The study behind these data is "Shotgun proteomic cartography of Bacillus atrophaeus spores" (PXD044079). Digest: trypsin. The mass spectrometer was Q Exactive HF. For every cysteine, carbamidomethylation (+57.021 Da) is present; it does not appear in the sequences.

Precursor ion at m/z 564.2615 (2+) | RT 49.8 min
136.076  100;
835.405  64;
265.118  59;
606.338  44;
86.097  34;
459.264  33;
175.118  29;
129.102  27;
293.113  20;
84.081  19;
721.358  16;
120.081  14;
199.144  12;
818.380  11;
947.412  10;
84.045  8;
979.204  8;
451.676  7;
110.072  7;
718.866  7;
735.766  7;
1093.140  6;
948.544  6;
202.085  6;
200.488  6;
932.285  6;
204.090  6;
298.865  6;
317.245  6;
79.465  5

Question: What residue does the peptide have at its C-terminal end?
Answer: R = arginine.

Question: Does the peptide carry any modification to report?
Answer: Nope.

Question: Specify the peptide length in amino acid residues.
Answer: 9 residues long.

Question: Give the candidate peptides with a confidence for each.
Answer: YENDFGQVR
Assignment confidence: 99%

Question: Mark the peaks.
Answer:
175.118: y1
459.264: y4
606.338: y5
721.358: y6
835.405: y7
293.113: b2
818.380: y7-NH3
947.412: y8-NH3
265.118: a2
84.045: Imm-E-H2O
120.081: Imm-F
136.076: Imm-Y